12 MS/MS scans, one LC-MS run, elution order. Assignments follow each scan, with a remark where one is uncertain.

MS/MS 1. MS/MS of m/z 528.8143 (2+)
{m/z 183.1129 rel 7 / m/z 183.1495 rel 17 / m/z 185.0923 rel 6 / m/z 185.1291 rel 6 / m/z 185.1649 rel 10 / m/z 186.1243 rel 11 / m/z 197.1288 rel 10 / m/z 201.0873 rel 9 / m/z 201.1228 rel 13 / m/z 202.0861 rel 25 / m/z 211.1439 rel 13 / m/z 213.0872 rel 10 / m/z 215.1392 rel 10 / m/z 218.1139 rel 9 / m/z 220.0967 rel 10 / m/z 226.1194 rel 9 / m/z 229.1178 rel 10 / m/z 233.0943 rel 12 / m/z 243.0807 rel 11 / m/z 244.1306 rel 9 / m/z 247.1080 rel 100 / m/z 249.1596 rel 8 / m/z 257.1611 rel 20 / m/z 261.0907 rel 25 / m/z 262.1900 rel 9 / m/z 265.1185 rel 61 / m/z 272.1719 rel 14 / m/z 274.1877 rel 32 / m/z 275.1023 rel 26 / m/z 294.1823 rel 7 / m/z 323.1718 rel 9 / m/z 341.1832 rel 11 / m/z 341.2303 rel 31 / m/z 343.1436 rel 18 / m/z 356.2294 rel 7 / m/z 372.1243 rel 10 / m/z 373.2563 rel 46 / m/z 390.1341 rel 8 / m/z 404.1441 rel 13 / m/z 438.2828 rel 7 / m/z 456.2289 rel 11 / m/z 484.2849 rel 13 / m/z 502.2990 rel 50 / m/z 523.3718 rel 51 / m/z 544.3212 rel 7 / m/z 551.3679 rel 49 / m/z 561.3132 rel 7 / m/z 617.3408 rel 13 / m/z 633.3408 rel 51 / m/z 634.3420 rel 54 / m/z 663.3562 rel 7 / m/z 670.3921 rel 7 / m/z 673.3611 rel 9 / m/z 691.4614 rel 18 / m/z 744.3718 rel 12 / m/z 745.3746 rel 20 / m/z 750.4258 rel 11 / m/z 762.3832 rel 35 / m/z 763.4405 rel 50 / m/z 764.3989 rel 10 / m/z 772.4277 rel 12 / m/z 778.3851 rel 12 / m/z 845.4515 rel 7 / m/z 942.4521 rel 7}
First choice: ALRPLPDKF
Confidence in the match: uncertain
Ions assigned: y_2 = 294.1823 | b_2 = 185.1291 | b_3 = 341.2303 | b_4 = 438.2828 | b_5 = 551.3679 | b_7 = 763.4405 | a_5 = 523.3718

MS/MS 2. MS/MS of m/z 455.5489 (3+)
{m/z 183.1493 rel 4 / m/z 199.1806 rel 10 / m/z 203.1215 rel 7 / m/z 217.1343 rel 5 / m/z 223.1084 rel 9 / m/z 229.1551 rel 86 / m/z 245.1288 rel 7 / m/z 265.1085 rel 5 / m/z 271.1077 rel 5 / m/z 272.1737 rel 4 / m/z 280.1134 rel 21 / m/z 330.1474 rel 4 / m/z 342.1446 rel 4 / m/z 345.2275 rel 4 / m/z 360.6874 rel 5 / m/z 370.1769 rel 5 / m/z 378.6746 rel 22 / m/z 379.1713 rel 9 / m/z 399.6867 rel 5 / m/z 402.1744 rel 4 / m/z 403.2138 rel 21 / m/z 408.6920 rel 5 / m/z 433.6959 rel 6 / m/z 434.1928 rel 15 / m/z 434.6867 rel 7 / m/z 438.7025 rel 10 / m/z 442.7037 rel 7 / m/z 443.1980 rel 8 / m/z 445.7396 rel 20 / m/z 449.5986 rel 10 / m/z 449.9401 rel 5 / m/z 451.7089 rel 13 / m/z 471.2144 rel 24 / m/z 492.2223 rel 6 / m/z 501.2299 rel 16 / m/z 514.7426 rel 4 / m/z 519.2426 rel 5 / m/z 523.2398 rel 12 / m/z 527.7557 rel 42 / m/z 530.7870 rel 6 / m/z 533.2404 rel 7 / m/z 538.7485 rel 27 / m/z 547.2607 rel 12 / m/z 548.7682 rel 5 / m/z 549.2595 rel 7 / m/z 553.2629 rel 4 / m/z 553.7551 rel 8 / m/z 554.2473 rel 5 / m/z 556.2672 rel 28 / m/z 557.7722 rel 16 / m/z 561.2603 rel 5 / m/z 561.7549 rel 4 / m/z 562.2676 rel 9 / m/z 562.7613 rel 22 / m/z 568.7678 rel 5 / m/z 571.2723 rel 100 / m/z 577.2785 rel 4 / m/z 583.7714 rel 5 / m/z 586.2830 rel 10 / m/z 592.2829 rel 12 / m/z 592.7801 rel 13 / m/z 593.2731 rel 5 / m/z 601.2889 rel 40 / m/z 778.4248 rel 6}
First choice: not identified

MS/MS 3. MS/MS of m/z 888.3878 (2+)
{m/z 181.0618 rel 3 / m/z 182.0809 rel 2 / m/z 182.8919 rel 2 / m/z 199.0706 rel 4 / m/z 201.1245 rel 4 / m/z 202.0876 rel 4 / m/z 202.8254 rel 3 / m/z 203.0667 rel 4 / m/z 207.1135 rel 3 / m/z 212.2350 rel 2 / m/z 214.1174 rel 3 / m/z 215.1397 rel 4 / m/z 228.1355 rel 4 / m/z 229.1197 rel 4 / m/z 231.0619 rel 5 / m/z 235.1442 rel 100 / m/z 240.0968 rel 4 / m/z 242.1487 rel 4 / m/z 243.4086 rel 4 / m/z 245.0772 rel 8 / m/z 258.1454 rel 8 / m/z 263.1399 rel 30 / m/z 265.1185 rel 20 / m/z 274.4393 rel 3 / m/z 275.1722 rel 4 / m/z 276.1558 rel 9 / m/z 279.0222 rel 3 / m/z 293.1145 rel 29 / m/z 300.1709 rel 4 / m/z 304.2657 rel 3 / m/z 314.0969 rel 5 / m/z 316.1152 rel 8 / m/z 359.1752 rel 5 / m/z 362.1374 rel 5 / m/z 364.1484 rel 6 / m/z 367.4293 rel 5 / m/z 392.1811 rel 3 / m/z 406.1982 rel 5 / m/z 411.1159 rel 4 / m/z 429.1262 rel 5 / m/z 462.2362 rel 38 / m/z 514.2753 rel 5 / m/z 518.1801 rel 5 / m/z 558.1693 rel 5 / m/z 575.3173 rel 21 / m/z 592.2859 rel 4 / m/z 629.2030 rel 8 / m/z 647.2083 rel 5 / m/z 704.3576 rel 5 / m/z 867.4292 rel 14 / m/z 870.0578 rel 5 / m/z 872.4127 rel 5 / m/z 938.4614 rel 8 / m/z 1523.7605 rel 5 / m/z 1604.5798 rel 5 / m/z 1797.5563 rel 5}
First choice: VYESDDEAYEIWEK
Confidence in the match: secure
Ions assigned: y_2 = 276.1558 | y_3 = 462.2362 | y_4 = 575.3173 | y_5 = 704.3576 | y_6 = 867.4292 | y_7 = 938.4614 | b_2 = 263.1399 | b_3 = 392.1811 | y_2-H2O = 258.1454 | a_2 = 235.1442 | int. SD = 203.0667 | int. DD = 231.0619 | int. DE = 245.0772 | int. YE-CO = 265.1185 | int. YE = 293.1145 | int. IW = 300.1709 | int. DEA = 316.1152 | int. EAY = 364.1484 | int. YEI = 406.1982

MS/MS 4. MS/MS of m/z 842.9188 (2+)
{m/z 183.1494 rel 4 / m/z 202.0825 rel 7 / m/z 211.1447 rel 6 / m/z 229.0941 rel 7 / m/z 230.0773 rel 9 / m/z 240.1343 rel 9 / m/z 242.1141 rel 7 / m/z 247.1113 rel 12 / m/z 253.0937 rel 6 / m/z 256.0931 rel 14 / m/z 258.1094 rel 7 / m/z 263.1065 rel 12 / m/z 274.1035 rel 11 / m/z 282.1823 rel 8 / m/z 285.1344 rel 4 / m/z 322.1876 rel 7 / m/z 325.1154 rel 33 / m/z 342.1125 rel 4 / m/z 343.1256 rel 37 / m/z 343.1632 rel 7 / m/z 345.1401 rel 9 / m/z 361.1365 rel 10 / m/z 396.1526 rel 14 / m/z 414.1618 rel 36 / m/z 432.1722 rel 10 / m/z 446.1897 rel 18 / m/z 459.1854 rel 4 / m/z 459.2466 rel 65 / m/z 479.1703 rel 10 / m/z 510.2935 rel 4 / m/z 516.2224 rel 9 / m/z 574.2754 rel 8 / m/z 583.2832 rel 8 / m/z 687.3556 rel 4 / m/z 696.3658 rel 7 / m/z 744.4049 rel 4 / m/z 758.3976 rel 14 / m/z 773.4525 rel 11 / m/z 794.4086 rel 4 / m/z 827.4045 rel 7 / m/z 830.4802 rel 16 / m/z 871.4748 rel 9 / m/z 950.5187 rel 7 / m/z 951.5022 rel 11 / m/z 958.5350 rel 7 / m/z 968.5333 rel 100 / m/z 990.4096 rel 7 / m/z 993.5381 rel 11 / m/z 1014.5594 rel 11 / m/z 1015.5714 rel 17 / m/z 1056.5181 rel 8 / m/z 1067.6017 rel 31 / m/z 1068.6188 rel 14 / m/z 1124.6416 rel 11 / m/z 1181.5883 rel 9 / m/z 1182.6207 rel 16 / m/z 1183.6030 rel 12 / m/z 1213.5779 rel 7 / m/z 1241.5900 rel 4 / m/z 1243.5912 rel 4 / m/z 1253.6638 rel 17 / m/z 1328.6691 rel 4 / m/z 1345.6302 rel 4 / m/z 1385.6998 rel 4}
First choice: (+43.01)-ETSAADVPLAIDHFR
Confidence in the match: probable
Ions assigned: y_2 = 322.1876 | y_3 = 459.2466 | y_4 = 574.2754 | y_5 = 687.3556 | y_6 = 758.3976 | y_7 = 871.4748 | y_8 = 968.5333 | y_9 = 1067.6017 | y_10 = 1182.6207 | y_11 = 1253.6638 | b_2 = 274.1035 | b_3 = 361.1365 | b_4 = 432.1722 | y_8-H2O = 950.5187 | y_8-NH3 = 951.5022 | b_2-H2O = 256.0931 | b_3-H2O = 343.1256 | b_4-H2O = 414.1618 | b_13-H2O = 1345.6302 | int. PL-CO = 183.1494 | int. PL = 211.1447 | int. DH = 253.0937 | int. AAD = 258.1094 | int. PLA = 282.1823 | int. HF = 285.1344 | int. SAAD = 345.1401 | int. PLAID = 510.2935

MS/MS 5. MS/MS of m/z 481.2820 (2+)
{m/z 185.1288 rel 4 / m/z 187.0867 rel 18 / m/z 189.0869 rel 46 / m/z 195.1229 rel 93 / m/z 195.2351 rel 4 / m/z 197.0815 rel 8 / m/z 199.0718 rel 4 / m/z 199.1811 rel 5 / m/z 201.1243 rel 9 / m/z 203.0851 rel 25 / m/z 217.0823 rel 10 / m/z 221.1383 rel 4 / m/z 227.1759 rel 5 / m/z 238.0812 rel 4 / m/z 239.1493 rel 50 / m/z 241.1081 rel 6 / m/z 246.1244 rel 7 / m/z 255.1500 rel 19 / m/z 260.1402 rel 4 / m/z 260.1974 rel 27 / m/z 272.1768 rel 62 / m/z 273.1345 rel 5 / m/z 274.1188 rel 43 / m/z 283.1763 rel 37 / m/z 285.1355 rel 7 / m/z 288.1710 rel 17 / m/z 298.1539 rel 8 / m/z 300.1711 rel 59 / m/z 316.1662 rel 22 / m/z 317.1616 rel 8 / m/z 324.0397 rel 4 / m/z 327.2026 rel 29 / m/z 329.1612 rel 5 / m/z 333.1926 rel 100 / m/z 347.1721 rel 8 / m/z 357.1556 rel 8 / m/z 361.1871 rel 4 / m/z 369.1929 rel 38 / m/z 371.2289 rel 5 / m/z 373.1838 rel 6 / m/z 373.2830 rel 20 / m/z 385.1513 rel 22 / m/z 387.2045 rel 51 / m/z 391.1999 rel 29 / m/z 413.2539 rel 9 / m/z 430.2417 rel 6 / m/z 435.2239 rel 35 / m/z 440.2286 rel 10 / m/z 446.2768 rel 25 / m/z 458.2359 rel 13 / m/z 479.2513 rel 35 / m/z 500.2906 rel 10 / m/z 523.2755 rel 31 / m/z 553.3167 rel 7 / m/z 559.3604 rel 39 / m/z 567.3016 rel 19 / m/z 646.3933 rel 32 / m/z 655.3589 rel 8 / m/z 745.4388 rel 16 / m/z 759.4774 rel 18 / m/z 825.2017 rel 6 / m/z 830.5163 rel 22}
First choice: MALSWLLK
Confidence in the match: secure
Ions assigned: y_2 = 260.1974 | y_3 = 373.2830 | y_4 = 559.3604 | y_5 = 646.3933 | y_6 = 759.4774 | y_7 = 830.5163 | b_2 = 203.0851 | b_3 = 316.1662 | a_3 = 288.1710

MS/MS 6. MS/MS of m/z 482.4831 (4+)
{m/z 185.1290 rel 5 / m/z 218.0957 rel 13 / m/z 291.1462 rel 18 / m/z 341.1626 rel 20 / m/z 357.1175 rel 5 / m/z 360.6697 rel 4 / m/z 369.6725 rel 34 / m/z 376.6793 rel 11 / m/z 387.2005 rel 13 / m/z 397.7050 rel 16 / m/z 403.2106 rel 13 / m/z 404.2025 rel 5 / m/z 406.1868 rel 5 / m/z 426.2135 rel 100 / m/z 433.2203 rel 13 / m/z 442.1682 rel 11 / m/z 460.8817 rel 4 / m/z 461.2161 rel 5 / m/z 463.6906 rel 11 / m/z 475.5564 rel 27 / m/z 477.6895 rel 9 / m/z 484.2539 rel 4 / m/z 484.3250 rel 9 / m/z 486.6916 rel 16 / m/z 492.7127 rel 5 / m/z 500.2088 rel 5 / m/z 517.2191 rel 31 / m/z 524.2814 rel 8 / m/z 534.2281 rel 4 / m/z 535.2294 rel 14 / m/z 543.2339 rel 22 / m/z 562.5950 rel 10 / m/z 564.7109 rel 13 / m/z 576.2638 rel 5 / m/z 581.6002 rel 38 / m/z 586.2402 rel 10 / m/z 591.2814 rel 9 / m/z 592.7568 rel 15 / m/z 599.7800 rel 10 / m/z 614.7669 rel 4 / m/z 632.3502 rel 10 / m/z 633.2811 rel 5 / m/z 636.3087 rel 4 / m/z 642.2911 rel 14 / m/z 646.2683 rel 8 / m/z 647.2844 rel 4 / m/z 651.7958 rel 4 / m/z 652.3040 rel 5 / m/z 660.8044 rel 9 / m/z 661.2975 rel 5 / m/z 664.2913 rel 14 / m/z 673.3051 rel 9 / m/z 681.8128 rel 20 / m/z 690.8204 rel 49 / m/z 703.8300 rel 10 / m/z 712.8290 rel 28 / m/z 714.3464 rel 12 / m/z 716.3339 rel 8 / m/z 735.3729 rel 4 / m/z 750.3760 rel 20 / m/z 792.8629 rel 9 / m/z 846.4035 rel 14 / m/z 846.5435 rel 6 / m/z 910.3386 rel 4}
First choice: ALGGGFPVGALLATEEC(+57.02)AR with a calcium ion in place of two protons (+37.947 Da); the site is not settled
Confidence in the match: uncertain
Ions assigned: y_3 = 406.1868 | y_4 = 535.2294 | y_11²⁺ = 614.7669 | y_13²⁺ = 712.8290 | b_2 = 185.1290 | y_4-H2O = 517.2191 | y_13-H2O²⁺ = 703.8300

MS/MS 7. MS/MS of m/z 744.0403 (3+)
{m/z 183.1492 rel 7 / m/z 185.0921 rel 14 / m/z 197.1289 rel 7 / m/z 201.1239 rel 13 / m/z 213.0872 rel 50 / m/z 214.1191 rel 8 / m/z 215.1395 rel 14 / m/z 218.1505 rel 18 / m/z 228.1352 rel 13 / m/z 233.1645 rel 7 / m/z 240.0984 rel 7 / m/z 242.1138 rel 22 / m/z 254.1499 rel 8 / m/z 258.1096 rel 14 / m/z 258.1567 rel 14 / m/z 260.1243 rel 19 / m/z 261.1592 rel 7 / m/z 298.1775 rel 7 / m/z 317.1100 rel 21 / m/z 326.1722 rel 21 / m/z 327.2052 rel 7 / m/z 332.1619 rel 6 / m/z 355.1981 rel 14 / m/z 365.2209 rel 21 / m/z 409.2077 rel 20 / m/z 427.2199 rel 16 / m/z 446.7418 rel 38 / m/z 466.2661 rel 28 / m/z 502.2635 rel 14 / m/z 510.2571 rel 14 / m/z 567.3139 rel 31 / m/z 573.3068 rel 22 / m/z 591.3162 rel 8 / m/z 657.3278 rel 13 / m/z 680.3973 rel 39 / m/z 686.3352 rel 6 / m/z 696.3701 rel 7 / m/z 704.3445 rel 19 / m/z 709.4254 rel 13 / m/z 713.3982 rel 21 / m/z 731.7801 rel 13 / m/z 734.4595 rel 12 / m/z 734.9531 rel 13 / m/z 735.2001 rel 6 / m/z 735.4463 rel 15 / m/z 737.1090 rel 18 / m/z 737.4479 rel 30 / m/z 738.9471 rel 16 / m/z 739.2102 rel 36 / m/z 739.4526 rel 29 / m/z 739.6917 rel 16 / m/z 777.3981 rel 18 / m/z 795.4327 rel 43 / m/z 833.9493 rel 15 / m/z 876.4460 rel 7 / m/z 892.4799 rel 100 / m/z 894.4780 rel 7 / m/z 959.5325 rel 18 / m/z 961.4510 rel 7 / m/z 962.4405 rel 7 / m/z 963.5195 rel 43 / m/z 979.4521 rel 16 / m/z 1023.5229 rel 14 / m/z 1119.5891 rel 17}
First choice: TGTLFAMEQMGVAPDLTTFAK at M+1
Confidence in the match: secure
Ions assigned: y_2 = 218.1505 | y_3 = 365.2209 | y_4 = 466.2661 | y_5 = 567.3139 | y_6 = 680.3973 | y_7 = 795.4327 | y_8 = 892.4799 | y_8²⁺ = 446.7418 | y_9 = 963.5195 | y_18³⁺ = 657.3278 | b_3 = 260.1243 | b_6 = 591.3162 | b_9 = 979.4521 | y_2-NH3 = 201.1239 | b_3-H2O = 242.1138 | b_4-H2O = 355.1981 | b_5-H2O = 502.2635 | b_6-H2O = 573.3068 | b_7-H2O = 704.3445 | b_9-H2O = 961.4510 | b_9-NH3 = 962.4405 | int. PD-CO = 185.0921 | int. TL-H2O = 197.1289 | int. PD = 213.0872 | int. TL = 215.1395 | int. GVA = 228.1352 | int. LF-CO = 233.1645 | int. EQ-H2O = 240.0984 | int. EQ = 258.1096 | int. LF = 261.1592 | int. PDL = 326.1722 | int. PDLT = 427.2199

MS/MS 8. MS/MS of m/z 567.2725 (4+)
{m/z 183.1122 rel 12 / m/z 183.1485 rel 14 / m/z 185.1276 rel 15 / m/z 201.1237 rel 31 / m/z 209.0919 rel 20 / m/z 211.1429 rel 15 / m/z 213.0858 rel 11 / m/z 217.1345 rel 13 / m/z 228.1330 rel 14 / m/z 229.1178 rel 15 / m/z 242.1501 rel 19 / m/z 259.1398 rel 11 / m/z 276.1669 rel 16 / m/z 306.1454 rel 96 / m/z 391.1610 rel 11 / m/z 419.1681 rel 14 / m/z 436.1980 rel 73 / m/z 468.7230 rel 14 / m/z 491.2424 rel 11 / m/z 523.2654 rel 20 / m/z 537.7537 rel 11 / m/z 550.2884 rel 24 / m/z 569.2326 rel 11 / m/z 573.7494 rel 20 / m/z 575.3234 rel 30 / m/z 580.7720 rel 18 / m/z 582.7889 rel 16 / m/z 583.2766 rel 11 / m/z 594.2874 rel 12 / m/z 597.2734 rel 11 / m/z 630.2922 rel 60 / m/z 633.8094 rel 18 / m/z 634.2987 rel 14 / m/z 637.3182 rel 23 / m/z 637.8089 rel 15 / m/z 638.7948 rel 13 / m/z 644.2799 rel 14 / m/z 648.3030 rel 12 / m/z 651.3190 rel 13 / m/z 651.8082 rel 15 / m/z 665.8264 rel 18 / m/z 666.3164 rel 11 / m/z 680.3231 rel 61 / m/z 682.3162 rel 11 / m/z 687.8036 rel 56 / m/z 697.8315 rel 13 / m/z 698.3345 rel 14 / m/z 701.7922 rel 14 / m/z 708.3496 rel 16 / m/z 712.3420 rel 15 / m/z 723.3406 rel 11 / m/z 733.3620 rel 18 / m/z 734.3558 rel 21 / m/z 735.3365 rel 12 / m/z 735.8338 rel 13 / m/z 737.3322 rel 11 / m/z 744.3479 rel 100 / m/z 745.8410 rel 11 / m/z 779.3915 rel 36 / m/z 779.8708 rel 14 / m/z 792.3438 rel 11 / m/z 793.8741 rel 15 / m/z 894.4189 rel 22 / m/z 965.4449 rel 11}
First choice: IDINIAPLFEHADVLMC(+57.02)TR and a calcium ion in place of two protons (+37.947 Da), position not fixed by the fragments
Confidence in the match: uncertain
Ions assigned: y_2 = 276.1669 | y_3 = 436.1980 | y_5 = 680.3231 | y_6 = 779.3915 | y_7 = 894.4189 | b_11²⁺ = 651.3190 | b_13²⁺ = 744.3479 | b_14²⁺ = 793.8741 | y_2-NH3 = 259.1398 | y_3-NH3 = 419.1681 | b_13-H2O²⁺ = 735.3365 | b_13-NH3²⁺ = 735.8338

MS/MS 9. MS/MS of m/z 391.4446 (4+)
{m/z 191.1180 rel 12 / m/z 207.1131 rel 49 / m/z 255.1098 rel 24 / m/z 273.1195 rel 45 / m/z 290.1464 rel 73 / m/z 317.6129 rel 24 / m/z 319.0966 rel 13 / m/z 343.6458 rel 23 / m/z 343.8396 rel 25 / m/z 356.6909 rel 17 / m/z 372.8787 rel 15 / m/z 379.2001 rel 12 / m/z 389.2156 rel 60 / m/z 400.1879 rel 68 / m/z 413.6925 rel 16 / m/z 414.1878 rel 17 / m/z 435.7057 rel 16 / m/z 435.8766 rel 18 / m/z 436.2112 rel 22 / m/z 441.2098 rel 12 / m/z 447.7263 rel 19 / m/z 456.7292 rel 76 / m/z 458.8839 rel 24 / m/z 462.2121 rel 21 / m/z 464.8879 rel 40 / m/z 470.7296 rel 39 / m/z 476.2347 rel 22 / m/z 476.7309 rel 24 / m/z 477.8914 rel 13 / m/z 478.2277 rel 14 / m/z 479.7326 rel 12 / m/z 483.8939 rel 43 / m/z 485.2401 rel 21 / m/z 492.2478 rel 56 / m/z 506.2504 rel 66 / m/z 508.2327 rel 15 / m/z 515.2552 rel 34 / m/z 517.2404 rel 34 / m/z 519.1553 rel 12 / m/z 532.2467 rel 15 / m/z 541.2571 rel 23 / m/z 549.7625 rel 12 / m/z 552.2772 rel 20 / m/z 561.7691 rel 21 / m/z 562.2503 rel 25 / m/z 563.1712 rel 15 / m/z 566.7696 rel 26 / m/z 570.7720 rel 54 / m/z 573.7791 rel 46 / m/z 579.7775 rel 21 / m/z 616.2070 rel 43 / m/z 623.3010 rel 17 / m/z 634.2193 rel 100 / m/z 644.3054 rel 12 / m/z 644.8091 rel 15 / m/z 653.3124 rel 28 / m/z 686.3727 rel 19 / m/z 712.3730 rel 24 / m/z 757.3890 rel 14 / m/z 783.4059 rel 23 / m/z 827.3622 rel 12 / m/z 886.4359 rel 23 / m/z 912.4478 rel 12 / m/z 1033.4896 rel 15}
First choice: no reliable match

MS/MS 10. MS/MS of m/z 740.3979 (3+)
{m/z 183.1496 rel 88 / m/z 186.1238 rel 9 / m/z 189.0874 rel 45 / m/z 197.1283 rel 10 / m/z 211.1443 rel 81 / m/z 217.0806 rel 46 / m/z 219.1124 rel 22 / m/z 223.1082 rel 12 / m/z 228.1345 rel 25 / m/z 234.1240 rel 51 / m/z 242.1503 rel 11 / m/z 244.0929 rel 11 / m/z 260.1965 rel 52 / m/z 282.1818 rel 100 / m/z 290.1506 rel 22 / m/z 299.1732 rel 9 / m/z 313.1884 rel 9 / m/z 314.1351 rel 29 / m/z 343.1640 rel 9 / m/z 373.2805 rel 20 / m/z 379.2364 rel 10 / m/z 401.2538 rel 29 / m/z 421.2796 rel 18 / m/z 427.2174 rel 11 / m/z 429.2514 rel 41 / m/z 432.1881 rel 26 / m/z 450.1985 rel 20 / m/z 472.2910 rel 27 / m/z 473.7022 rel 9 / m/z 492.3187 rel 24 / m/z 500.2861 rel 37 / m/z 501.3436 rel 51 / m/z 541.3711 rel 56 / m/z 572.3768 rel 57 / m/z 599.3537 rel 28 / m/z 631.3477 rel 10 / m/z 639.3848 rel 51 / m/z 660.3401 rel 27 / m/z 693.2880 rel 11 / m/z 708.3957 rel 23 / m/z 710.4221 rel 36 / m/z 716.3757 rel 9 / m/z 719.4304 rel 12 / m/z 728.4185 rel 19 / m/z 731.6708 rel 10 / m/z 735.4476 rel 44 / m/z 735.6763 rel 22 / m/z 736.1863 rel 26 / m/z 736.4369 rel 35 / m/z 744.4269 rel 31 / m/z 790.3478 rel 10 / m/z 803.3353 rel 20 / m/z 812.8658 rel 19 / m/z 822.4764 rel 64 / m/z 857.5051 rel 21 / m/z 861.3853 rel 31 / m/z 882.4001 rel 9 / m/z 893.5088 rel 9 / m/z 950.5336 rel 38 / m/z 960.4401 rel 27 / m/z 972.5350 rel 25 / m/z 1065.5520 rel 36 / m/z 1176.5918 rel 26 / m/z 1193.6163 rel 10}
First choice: SEPLPLAFAVQDGASYAGAILK at M+1
Confidence in the match: secure
Ions assigned: y_2 = 260.1965 | y_3 = 373.2805 | y_5 = 501.3436 | y_6 = 572.3768 | y_7 = 735.4476 | y_8 = 822.4764 | y_9 = 893.5088 | y_10 = 950.5336 | y_11 = 1065.5520 | y_12 = 1193.6163 | b_2 = 217.0806 | b_3 = 314.1351 | b_4 = 427.2174 | b_7 = 708.3957 | y_12-NH3 = 1176.5918 | a_2 = 189.0874 | int. GAI = 242.1503 | int. DGA = 244.0929 | int. PLA = 282.1818 | int. AFA = 290.1506 | int. AVQ = 299.1732 | int. AGAI = 313.1884 | int. VQD = 343.1640 | int. PLPL = 421.2796 | int. PLAF = 429.2514 | int. PLPLA = 492.3187 | int. PLAFA = 500.2861 | int. PLAFAV = 599.3537 | int. PLPLAF = 639.3848

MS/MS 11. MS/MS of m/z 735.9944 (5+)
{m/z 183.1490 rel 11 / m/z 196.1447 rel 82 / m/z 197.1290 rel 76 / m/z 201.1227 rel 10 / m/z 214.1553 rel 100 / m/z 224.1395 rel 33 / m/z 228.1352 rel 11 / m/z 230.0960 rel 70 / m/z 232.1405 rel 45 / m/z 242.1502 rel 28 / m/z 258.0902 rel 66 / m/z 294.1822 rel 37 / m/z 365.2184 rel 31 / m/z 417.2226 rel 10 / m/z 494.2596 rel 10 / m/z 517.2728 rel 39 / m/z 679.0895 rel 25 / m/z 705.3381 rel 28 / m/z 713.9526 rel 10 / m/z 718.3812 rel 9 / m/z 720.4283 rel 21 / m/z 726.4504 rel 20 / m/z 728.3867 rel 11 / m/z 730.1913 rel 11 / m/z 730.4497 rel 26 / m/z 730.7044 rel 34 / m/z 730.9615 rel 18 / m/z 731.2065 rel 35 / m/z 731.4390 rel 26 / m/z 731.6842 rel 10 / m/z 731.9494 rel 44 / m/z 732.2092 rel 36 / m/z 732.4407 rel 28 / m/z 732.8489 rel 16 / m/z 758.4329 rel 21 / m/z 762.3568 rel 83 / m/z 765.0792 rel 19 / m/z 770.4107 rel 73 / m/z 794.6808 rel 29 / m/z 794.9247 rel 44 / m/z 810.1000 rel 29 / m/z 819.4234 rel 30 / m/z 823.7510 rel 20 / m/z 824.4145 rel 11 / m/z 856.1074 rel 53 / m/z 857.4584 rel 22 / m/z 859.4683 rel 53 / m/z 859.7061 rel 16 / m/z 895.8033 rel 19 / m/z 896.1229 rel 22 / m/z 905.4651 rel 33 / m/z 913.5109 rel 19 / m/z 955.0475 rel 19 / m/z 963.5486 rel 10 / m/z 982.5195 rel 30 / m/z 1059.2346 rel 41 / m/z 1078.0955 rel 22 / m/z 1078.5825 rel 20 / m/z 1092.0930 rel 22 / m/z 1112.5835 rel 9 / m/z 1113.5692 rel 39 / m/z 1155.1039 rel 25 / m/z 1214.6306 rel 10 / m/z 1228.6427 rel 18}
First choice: QLPC(+57.02)PAELLRLTIPRATYTQTHMDFIIEAFK at M+2
Confidence in the match: probable
Ions assigned: y_2 = 294.1822 | y_3 = 365.2184 | y_4 = 494.2596 | y_6 = 720.4283 | y_8 = 982.5195 | y_9 = 1113.5692 | y_27³⁺ = 1059.2346 | y_28³⁺ = 1112.5835 | b_2 = 242.1502 | b_2-H2O = 224.1395 | a_2 = 214.1553

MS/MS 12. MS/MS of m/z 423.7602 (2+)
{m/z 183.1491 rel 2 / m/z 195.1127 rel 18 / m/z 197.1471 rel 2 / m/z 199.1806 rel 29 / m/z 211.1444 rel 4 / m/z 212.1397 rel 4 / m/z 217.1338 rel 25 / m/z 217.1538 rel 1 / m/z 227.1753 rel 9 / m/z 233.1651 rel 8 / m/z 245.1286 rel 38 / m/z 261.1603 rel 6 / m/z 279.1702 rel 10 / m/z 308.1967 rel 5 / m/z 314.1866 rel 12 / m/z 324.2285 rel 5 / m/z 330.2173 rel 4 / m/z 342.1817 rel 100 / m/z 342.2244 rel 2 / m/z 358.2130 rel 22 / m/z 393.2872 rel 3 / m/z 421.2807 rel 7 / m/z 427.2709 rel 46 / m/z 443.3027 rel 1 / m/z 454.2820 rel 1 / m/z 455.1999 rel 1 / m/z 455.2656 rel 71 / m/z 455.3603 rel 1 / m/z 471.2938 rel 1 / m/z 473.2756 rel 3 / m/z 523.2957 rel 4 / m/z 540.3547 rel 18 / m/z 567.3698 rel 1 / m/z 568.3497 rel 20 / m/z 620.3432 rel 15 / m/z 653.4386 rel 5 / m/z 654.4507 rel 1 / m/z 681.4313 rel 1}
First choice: ILPPFLF
Confidence in the match: probable
Ions assigned: y_2 = 279.1702 | y_4 = 523.2957 | y_5 = 620.3432 | b_2 = 227.1753 | b_3 = 324.2285 | b_4 = 421.2807 | b_5 = 568.3497 | b_6 = 681.4313 | y_2-H2O = 261.1603 | a_2 = 199.1806 | a_4 = 393.2872 | a_5 = 540.3547 | a_6 = 653.4386

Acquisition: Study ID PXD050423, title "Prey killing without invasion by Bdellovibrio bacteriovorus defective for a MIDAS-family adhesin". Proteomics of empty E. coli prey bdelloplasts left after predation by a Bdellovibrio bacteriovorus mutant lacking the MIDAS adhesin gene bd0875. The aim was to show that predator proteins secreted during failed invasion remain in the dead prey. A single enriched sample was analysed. The sample: organism: Escherichia coli prey with Bdellovibrio bacteriovorus predator; strain: B. bacteriovorus HD100 Δbd0875 on E. coli S17-1; material: empty bdelloplasts enriched by Percoll gradient; genotype: predator deletion of bd0875 (MIDAS adhesin). Protease: trypsin. Acquired on Q Exactive with HCD.